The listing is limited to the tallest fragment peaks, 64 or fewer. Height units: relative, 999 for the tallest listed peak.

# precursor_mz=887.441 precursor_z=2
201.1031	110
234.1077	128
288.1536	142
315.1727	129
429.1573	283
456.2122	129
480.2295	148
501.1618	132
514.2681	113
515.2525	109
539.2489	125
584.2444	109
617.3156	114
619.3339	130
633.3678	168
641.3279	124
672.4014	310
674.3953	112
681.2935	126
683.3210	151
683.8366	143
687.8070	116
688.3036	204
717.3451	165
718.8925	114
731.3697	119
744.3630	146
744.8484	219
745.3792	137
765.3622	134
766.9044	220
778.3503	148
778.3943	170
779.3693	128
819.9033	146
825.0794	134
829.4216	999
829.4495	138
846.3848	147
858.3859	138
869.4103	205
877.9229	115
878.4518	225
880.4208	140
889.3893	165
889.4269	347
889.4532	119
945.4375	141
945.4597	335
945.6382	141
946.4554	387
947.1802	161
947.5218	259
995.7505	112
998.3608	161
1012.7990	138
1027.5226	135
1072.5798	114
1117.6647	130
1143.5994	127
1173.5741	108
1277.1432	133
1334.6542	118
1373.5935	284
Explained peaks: b(6)+ 731.3697, y(8)+ 829.4216, b(7)+ 846.3848, prec-H2O++ 878.4518, b(8)+ 945.4597, b(8)+ iso1 946.4554, b(12)+ 1373.5935
Best match: YVEPIEDVPC[+57.0215]GNIVGL
Conf.: weak, 60%
Alternatives: something else [weak, 40%]

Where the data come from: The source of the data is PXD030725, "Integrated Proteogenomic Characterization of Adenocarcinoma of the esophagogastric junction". Sample species: Homo sapiens. The sample: material: esophagogastric junction tissue. Cleavage enzyme: trypsin. Recorded on autoflex.